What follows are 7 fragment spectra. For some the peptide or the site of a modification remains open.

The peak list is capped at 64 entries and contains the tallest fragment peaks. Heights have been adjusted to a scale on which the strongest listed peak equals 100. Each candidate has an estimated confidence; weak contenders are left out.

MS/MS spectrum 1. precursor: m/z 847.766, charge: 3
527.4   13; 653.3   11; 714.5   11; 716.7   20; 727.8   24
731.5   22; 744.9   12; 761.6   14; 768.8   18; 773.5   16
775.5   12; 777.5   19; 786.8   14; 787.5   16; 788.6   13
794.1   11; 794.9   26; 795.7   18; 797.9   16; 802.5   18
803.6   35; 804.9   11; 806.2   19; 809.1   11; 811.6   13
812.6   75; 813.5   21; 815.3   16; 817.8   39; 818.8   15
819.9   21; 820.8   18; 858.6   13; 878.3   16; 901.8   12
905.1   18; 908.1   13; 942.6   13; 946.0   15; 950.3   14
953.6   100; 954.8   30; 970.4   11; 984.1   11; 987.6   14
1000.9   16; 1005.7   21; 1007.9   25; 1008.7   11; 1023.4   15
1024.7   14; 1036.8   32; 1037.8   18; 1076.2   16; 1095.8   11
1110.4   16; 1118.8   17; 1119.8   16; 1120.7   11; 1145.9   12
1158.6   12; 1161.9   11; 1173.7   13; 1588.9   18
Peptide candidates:
  ELAAEMAAAFLNENLPESIFGAPK[Label:13C(6)15N(2)], 0.85
  something else, 0.15
Species: Mus musculus | Precursor neutral mass: 2540.276 Da | Stretches of unproven order: E1-A7, N12-L15, P16-E17, S18-I19, F20-G21, P23-K24
Annotated peaks:
527.4   13 y5+; 653.3   11 unassigned; 714.5   11 unassigned; 716.7   20 b7+; 727.8   24 y7+
731.5   22 unassigned; 744.9   12 unassigned; 761.6   14 unassigned; 768.8   18 unassigned; 773.5   16 unassigned
775.5   12 unassigned; 777.5   19 unassigned; 786.8   14 unassigned; 787.5   16 b8+; 788.6   13 unassigned
794.1   11 unassigned; 794.9   26 b15++; 795.7   18 unassigned; 797.9   16 unassigned; 802.5   18 unassigned
803.6   35 unassigned; 804.9   11 unassigned; 806.2   19 unassigned; 809.1   11 unassigned; 811.6   13 unassigned
812.6   75 unassigned; 813.5   21 unassigned; 815.3   16 unassigned; 817.8   39 unassigned; 818.8   15 unassigned
819.9   21 unassigned; 820.8   18 unassigned; 858.6   13 b9+; 878.3   16 y16++; 901.8   12 unassigned
905.1   18 unassigned; 908.1   13 b17++; 942.6   13 b18-H2O++; 946.0   15 unassigned; 950.3   14 unassigned
953.6   100 y9+; 954.8   30 y9+ iso1; 970.4   11 unassigned; 984.1   11 unassigned; 987.6   14 b10-H2O+
1000.9   16 unassigned; 1005.7   21 b10+; 1007.9   25 unassigned; 1008.7   11 unassigned; 1023.4   15 unassigned
1024.7   14 unassigned; 1036.8   32 unassigned; 1037.8   18 unassigned; 1076.2   16 unassigned; 1095.8   11 unassigned
1110.4   16 b21++; 1118.8   17 b11+; 1119.8   16 unassigned; 1120.7   11 unassigned; 1145.9   12 b22++
1158.6   12 unassigned; 1161.9   11 unassigned; 1173.7   13 unassigned; 1588.9   18 b15+

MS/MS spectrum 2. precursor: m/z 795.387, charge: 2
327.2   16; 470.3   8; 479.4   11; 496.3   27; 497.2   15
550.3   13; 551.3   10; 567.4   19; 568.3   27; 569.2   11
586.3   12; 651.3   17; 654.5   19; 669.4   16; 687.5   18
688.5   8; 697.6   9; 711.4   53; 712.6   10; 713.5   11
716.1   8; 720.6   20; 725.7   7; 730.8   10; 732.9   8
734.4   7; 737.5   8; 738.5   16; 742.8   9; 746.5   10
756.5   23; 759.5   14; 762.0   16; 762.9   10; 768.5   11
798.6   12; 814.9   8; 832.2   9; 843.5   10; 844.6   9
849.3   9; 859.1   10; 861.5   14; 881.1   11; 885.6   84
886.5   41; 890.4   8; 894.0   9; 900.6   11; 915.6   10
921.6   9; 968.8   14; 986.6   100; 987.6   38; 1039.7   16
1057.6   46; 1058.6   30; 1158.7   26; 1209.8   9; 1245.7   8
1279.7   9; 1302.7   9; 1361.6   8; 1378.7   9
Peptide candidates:
  EGTGSTATSSGSAGGAVGK[Label:13C(6)15N(2)], 0.99
Precursor neutral mass: 1588.759 Da | Stretches of unproven order: E1-T3, G14-A16, G18-K19
Annotated peaks:
327.2   16 b4-H2O+; 470.3   8 unassigned; 479.4   11 y6-NH3+; 496.3   27 y6+; 497.2   15 unassigned
550.3   13 unassigned; 551.3   10 unassigned; 567.4   19 y7+; 568.3   27 unassigned; 569.2   11 unassigned
586.3   12 b7-H2O+; 651.3   17 unassigned; 654.5   19 y8+; 669.4   16 unassigned; 687.5   18 unassigned
688.5   8 unassigned; 697.6   9 unassigned; 711.4   53 y9+; 712.6   10 y9+ iso1; 713.5   11 unassigned
716.1   8 unassigned; 720.6   20 unassigned; 725.7   7 unassigned; 730.8   10 unassigned; 732.9   8 unassigned
734.4   7 unassigned; 737.5   8 unassigned; 738.5   16 unassigned; 742.8   9 unassigned; 746.5   10 unassigned
756.5   23 unassigned; 759.5   14 unassigned; 762.0   16 unassigned; 762.9   10 unassigned; 768.5   11 unassigned
798.6   12 y10+; 814.9   8 unassigned; 832.2   9 unassigned; 843.5   10 unassigned; 844.6   9 unassigned
849.3   9 unassigned; 859.1   10 unassigned; 861.5   14 b10-H2O+; 881.1   11 unassigned; 885.6   84 y11+
886.5   41 y11+ iso1; 890.4   8 unassigned; 894.0   9 unassigned; 900.6   11 unassigned; 915.6   10 unassigned
921.6   9 unassigned; 968.8   14 unassigned; 986.6   100 y12+; 987.6   38 y12+ iso1; 1039.7   16 unassigned
1057.6   46 y13+; 1058.6   30 y13+ iso1; 1158.7   26 y14+; 1209.8   9 unassigned; 1245.7   8 y15+
1279.7   9 b16+; 1302.7   9 y16+; 1361.6   8 b17-NH3+; 1378.7   9 b17+

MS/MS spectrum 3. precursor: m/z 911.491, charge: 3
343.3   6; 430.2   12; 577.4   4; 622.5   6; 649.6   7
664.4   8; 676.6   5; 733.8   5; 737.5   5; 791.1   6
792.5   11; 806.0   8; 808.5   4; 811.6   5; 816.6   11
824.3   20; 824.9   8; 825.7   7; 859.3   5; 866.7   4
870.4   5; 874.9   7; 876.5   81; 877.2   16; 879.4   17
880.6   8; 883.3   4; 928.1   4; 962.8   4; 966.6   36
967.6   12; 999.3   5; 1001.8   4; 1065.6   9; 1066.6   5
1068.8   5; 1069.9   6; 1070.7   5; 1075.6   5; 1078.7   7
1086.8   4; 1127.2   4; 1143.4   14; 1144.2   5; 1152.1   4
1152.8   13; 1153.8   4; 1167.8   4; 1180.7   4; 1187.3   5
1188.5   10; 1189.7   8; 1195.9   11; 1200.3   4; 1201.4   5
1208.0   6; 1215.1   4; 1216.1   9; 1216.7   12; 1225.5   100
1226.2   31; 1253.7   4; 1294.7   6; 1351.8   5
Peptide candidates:
  [Carbamidomethyl]-ILPQINPELLYQTSVSSQSFSPVK, 0.70
  something else, 0.30
Precursor neutral mass: 2731.451 Da
Annotated peaks:
343.3   6 y3+; 430.2   12 y4+; 577.4   4 y5+; 622.5   6 b5+; 649.6   7 unassigned
664.4   8 y6+; 676.6   5 unassigned; 733.8   5 unassigned; 737.5   5 unassigned; 791.1   6 b13++
792.5   11 y7+; 806.0   8 unassigned; 808.5   4 unassigned; 811.6   5 unassigned; 816.6   11 b7-NH3+
824.3   20 unassigned; 824.9   8 unassigned; 825.7   7 unassigned; 859.3   5 unassigned; 866.7   4 unassigned
870.4   5 unassigned; 874.9   7 unassigned; 876.5   81 unassigned; 877.2   16 y16-H2O++; 879.4   17 y8+
880.6   8 y8+ iso1; 883.3   4 unassigned; 928.1   4 unassigned; 962.8   4 unassigned; 966.6   36 y9+
967.6   12 y9+ iso1; 999.3   5 y18++; 1001.8   4 unassigned; 1065.6   9 y10+; 1066.6   5 y10+ iso1
1068.8   5 unassigned; 1069.9   6 unassigned; 1070.7   5 unassigned; 1075.6   5 b9+; 1078.7   7 b19++
1086.8   4 unassigned; 1127.2   4 unassigned; 1143.4   14 b20-H2O++; 1144.2   5 unassigned; 1152.1   4 b20++
1152.8   13 y11+; 1153.8   4 y11+ iso1; 1167.8   4 unassigned; 1180.7   4 unassigned; 1187.3   5 unassigned
1188.5   10 b10+; 1189.7   8 b10+ iso1; 1195.9   11 b21++; 1200.3   4 unassigned; 1201.4   5 unassigned
1208.0   6 unassigned; 1215.1   4 unassigned; 1216.1   9 y22-H2O++; 1216.7   12 unassigned; 1225.5   100 y22++
1226.2   31 unassigned; 1253.7   4 y12+; 1294.7   6 unassigned; 1351.8   5 b11+

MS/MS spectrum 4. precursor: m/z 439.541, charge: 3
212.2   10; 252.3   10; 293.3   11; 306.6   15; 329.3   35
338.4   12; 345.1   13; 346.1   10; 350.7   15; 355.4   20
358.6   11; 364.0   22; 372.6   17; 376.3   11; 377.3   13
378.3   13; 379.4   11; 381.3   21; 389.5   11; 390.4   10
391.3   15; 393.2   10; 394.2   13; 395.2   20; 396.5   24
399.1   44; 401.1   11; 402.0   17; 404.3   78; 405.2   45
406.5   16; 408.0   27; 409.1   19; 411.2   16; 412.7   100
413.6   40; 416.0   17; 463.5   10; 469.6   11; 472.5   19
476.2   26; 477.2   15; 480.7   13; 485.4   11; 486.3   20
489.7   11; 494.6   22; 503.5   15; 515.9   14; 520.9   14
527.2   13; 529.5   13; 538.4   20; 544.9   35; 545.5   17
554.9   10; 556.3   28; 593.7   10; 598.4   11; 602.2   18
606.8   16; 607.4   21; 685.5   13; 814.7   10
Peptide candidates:
  NNHHEENISSK[Label:13C(6)15N(2)], 0.99
Species: Mus musculus | Precursor neutral mass: 1315.601 Da | Stretches of unproven order: N7-I8, S9-K11
Annotated peaks:
212.2   10 unassigned; 252.3   10 b4++; 293.3   11 unassigned; 306.6   15 unassigned; 329.3   35 y3+
338.4   12 unassigned; 345.1   13 unassigned; 346.1   10 unassigned; 350.7   15 unassigned; 355.4   20 unassigned
358.6   11 unassigned; 364.0   22 unassigned; 372.6   17 unassigned; 376.3   11 unassigned; 377.3   13 unassigned
378.3   13 unassigned; 379.4   11 unassigned; 381.3   21 b6++; 389.5   11 unassigned; 390.4   10 unassigned
391.3   15 unassigned; 393.2   10 unassigned; 394.2   13 unassigned; 395.2   20 unassigned; 396.5   24 unassigned
399.1   44 unassigned; 401.1   11 unassigned; 402.0   17 unassigned; 404.3   78 unassigned; 405.2   45 unassigned
406.5   16 unassigned; 408.0   27 y7++; 409.1   19 unassigned; 411.2   16 unassigned; 412.7   100 unassigned
413.6   40 unassigned; 416.0   17 unassigned; 463.5   10 unassigned; 469.6   11 unassigned; 472.5   19 unassigned
476.2   26 y8++; 477.2   15 unassigned; 480.7   13 unassigned; 485.4   11 unassigned; 486.3   20 unassigned
489.7   11 unassigned; 494.6   22 unassigned; 503.5   15 unassigned; 515.9   14 unassigned; 520.9   14 unassigned
527.2   13 unassigned; 529.5   13 unassigned; 538.4   20 unassigned; 544.9   35 y9++; 545.5   17 unassigned
554.9   10 unassigned; 556.3   28 y5+; 593.7   10 unassigned; 598.4   11 unassigned; 602.2   18 unassigned
606.8   16 unassigned; 607.4   21 unassigned; 685.5   13 y6+; 814.7   10 unassigned

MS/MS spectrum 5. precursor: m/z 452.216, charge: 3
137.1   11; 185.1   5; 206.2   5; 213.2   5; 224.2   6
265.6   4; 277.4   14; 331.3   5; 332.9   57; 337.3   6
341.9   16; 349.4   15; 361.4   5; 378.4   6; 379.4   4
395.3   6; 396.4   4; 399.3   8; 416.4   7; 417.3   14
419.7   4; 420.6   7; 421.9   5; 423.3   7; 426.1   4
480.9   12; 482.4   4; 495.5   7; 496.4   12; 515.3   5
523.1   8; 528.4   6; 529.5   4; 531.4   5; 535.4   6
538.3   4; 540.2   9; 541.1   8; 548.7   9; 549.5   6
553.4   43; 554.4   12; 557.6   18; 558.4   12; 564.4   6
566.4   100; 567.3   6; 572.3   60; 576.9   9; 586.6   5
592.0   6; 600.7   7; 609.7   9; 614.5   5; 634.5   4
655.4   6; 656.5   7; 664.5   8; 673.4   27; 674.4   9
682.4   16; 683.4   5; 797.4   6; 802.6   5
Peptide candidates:
  SK[Label:13C(6)15N(2)]GNYDEGFGHK[Label:13C(6)15N(2)], 0.99
Precursor neutral mass: 1353.626 Da | Stretches of unproven order: G3-N4, G10-K12
Annotated peaks:
137.1   11 y1-H2O+; 185.1   5 unassigned; 206.2   5 b2-H2O+; 213.2   5 unassigned; 224.2   6 b2+
265.6   4 unassigned; 277.4   14 y5++; 331.3   5 y3-H2O+; 332.9   57 y6-H2O++; 337.3   6 b6++
341.9   16 y6++; 349.4   15 y3+; 361.4   5 unassigned; 378.4   6 unassigned; 379.4   4 unassigned
395.3   6 b4+; 396.4   4 unassigned; 399.3   8 y7++; 416.4   7 unassigned; 417.3   14 unassigned
419.7   4 unassigned; 420.6   7 unassigned; 421.9   5 unassigned; 423.3   7 unassigned; 426.1   4 unassigned
480.9   12 y8++; 482.4   4 unassigned; 495.5   7 unassigned; 496.4   12 y4+; 515.3   5 unassigned
523.1   8 unassigned; 528.4   6 unassigned; 529.5   4 unassigned; 531.4   5 unassigned; 535.4   6 y5-H2O+
538.3   4 unassigned; 540.2   9 unassigned; 541.1   8 unassigned; 548.7   9 unassigned; 549.5   6 unassigned
553.4   43 y5+; 554.4   12 y5+ iso1; 557.6   18 y10-H2O++; 558.4   12 unassigned; 564.4   6 unassigned
566.4   100 y10++; 567.3   6 unassigned; 572.3   60 unassigned; 576.9   9 unassigned; 586.6   5 unassigned
592.0   6 unassigned; 600.7   7 unassigned; 609.7   9 unassigned; 614.5   5 unassigned; 634.5   4 y11++
655.4   6 b6-H2O+; 656.5   7 unassigned; 664.5   8 unassigned; 673.4   27 b6+; 674.4   9 b6+ iso1
682.4   16 y6+; 683.4   5 y6+ iso1; 797.4   6 y7+; 802.6   5 unassigned

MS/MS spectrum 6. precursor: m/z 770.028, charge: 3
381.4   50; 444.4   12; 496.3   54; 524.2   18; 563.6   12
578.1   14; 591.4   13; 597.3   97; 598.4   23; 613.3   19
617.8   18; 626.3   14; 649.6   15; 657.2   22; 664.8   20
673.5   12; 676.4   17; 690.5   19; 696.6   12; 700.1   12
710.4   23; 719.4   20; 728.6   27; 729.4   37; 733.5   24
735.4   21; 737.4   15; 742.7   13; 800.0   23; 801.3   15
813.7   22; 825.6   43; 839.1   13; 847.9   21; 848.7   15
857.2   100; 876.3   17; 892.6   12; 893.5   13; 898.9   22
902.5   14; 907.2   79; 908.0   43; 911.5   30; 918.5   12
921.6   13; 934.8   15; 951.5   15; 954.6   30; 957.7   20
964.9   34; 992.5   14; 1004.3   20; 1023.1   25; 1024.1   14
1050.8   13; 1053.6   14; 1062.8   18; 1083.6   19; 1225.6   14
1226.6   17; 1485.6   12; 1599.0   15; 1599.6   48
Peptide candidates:
  ASAFNSWFENAEEDLTDPVR[Label:13C(6)15N(4)], 0.90
Species: Mus musculus | Precursor neutral mass: 2307.062 Da | Stretches of unproven order: A1-F8, E9-A11, P18-V19
Annotated peaks:
381.4   50 y3+; 444.4   12 unassigned; 496.3   54 y4+; 524.2   18 unassigned; 563.6   12 unassigned
578.1   14 y10++ or b10++; 591.4   13 unassigned; 597.3   97 y5+; 598.4   23 y5+ iso1; 613.3   19 b11++
617.8   18 unassigned; 626.3   14 unassigned; 649.6   15 unassigned; 657.2   22 unassigned; 664.8   20 unassigned
673.5   12 unassigned; 676.4   17 unassigned; 690.5   19 y12-H2O++; 696.6   12 unassigned; 700.1   12 unassigned
710.4   23 y6+; 719.4   20 unassigned; 728.6   27 unassigned; 729.4   37 unassigned; 733.5   24 b13-H2O++
735.4   21 unassigned; 737.4   15 unassigned; 742.7   13 b13++; 800.0   23 b14++; 801.3   15 unassigned
813.7   22 unassigned; 825.6   43 y7+; 839.1   13 unassigned; 847.9   21 unassigned; 848.7   15 unassigned
857.2   100 unassigned; 876.3   17 unassigned; 892.6   12 unassigned; 893.5   13 b8-H2O+; 898.9   22 unassigned
902.5   14 unassigned; 907.2   79 b16++; 908.0   43 unassigned; 911.5   30 b8+; 918.5   12 unassigned
921.6   13 unassigned; 934.8   15 unassigned; 951.5   15 unassigned; 954.6   30 y8+; 957.7   20 y16-H2O++
964.9   34 unassigned; 992.5   14 unassigned; 1004.3   20 unassigned; 1023.1   25 unassigned; 1024.1   14 unassigned
1050.8   13 unassigned; 1053.6   14 b19-H2O++; 1062.8   18 b19++; 1083.6   19 y9+; 1225.6   14 b11+
1226.6   17 unassigned; 1485.6   12 unassigned; 1599.0   15 unassigned; 1599.6   48 unassigned

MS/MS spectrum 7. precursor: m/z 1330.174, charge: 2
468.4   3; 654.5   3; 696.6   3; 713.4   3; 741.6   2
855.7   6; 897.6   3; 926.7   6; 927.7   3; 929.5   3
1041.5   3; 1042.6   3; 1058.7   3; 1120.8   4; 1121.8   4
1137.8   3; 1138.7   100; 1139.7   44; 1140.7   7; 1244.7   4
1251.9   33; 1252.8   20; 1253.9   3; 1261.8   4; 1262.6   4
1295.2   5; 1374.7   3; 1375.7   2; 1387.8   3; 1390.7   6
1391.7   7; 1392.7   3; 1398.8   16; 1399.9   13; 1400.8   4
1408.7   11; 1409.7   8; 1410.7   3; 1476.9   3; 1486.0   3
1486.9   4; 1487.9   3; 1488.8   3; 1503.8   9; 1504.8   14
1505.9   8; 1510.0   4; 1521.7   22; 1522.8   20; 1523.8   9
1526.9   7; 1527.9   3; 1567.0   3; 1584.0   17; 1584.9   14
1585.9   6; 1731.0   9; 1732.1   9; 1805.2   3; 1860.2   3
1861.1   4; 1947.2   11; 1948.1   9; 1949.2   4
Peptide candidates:
  NQEDLLSEFGQFLPDANSSVLLSK[Label:13C(6)15N(2)], 0.99
Species: Mus musculus | Precursor neutral mass: 2658.333 Da | Stretches of unproven order: N1-L6, S7-E8, P14-D15, S19-V20, L21-K24
Annotated peaks:
468.4   3 y4+; 654.5   3 y6+; 696.6   3 b6-NH3+; 713.4   3 b6+; 741.6   2 y7+
855.7   6 y8+; 897.6   3 unassigned; 926.7   6 y9+; 927.7   3 y9+ iso1; 929.5   3 b8+
1041.5   3 unassigned; 1042.6   3 unassigned; 1058.7   3 b9-H2O+; 1120.8   4 y11-H2O+; 1121.8   4 unassigned
1137.8   3 unassigned; 1138.7   100 y11+; 1139.7   44 y11+ iso1; 1140.7   7 unassigned; 1244.7   4 b11-NH3+
1251.9   33 y12+; 1252.8   20 y12+ iso1; 1253.9   3 unassigned; 1261.8   4 b11+; 1262.6   4 unassigned
1295.2   5 unassigned; 1374.7   3 unassigned; 1375.7   2 unassigned; 1387.8   3 unassigned; 1390.7   6 b12-H2O+
1391.7   7 b12-NH3+; 1392.7   3 b12-NH3+ iso1; 1398.8   16 y13+; 1399.9   13 y13+ iso1; 1400.8   4 unassigned
1408.7   11 b12+; 1409.7   8 b12+ iso1; 1410.7   3 unassigned; 1476.9   3 unassigned; 1486.0   3 unassigned
1486.9   4 unassigned; 1487.9   3 unassigned; 1488.8   3 unassigned; 1503.8   9 b13-H2O+; 1504.8   14 b13-NH3+
1505.9   8 b13-NH3+ iso1; 1510.0   4 y14-NH3+; 1521.7   22 b13+; 1522.8   20 b13+ iso1; 1523.8   9 unassigned
1526.9   7 y14+; 1527.9   3 y14+ iso1; 1567.0   3 y15-NH3+; 1584.0   17 y15+; 1584.9   14 y15+ iso1
1585.9   6 unassigned; 1731.0   9 y16+; 1732.1   9 y16+ iso1; 1805.2   3 unassigned; 1860.2   3 unassigned
1861.1   4 unassigned; 1947.2   11 y18+; 1948.1   9 y18+ iso1; 1949.2   4 unassigned

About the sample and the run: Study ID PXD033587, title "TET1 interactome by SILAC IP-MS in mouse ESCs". The sample comes from Mus musculus. The study asks whether TET1 has catalytic activity-independent functions at bivalent genes in mouse embryonic stem cells by mapping its protein interactome. FLAG-tagged TET1 immunoprecipitates were compared with empty-vector immunoprecipitates by SILAC, in two label-swapped biological replicates. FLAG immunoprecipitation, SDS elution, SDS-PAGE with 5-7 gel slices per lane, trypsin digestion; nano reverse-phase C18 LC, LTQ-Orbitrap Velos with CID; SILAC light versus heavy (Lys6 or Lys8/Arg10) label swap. Sample details: material: embryonic stem cells; silac mix: empty vector IP (light) vs Tet1 FLAG IP (heavy). Protease used: trypsin. Fragmentation was carried out by CID, with LTQ Orbitrap Velos as the instrument. Fragment m/z values are accurate only to about 0.5.